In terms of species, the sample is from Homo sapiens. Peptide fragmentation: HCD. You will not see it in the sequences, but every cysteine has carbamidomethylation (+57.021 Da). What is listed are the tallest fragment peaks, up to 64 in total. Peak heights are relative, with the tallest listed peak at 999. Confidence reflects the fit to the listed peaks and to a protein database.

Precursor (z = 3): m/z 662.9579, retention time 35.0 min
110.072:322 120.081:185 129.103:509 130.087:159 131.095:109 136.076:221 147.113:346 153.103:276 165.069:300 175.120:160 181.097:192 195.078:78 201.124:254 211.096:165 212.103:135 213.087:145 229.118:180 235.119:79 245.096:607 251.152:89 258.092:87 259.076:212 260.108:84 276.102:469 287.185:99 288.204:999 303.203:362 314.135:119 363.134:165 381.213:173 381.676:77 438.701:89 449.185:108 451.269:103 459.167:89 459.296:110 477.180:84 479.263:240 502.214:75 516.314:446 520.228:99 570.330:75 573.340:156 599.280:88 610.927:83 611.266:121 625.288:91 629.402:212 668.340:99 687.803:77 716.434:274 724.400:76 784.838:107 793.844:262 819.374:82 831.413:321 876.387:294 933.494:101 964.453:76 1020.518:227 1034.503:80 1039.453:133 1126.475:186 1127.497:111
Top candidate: GVPM(+15.99)PDTFSYGGHEDFSK (0.99)
Elemental formula: C88H123N21O30S; Error: +2.7 ppm; Species: Homo sapiens; Neutral mass: 1985.852 Da
Peak identities:
- 147.113: y1
- 381.213: y3
- 625.288: y5
- 381.676: y6++
- 819.374: y7
- 876.387: y8
- 438.701: y8++
- 1039.453: y9
- 520.228: y9++
- 1126.475: y10
- 687.803: y12++
- 793.844: y14++
- 610.927: y16+++
- 130.087: y1-NH3
- 784.838: y14-H2O++
- 129.103: a2
- 314.135: internal-PDT
- 110.072: H immonium
- 120.081: F immonium
- 136.076: Y immonium
- 611.266: y16+++ isotope